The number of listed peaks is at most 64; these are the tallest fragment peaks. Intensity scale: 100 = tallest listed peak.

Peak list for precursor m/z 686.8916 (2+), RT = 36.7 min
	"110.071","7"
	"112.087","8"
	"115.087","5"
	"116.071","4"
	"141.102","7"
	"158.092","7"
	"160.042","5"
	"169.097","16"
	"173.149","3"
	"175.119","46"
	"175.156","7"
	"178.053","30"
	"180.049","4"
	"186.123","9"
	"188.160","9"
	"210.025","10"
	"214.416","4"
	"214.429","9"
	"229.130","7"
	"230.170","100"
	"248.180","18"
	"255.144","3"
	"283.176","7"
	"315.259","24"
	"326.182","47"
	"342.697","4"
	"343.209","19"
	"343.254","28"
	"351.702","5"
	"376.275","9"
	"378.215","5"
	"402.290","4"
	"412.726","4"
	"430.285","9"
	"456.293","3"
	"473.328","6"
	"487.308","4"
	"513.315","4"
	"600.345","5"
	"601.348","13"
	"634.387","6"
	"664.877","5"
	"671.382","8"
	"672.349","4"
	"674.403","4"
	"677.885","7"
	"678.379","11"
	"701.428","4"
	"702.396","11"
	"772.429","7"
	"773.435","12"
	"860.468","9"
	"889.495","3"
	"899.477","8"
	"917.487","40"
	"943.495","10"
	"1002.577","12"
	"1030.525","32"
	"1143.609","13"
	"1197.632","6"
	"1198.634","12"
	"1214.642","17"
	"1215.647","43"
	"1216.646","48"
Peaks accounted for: 175.119 [y(1)] | 343.209 [y(3)] | 456.293 [y(4)] | 513.315 [y(5)] | 600.345 [y(6)] | 671.382 [y(7)] | 772.429 [y(8)] | 943.495 [y(10)] | 1030.525 [y(11)] | 343.254 [b(1)] | 430.285 [b(2)] | 487.308 [b(3)] | 601.348 [b(4)] | 702.396 [b(5)] | 773.435 [b(6)] | 860.468 [b(7)] | 917.487 [b(8)] | 158.092 [y(1)-NH3] | 229.130 [y(2)-NH3] | 326.182 [y(3)-NH3] | 899.477 [b(8)-H2O] | 315.259 [a(1)] | 402.290 [a(2)] | 674.403 [a(5)] | 889.495 [a(8)] | 677.885 [prec-H2O^2+] | 678.379 [prec-NH3^2+] | 141.102 [internal-PA-CO] | 169.097 [internal-PA] | 112.087 [imm(R-NH3)] | 230.170 [cleaved tag]
Sequences that fit:
#1 (+229.16)-LSGNTASGLPAR, probability 99%
Modified residues: a TMT 6/10/11-plex tag on the N-terminus
Molecular formula: C55[13C]4H102N17[15N]O19
Calculated mass: 1371.7673 Da
Intensity explained: 61%
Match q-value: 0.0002
Observed mass: 1371.769 Da
Residues whose order the peaks leave open: P10-A11

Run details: Enzyme: trypsin.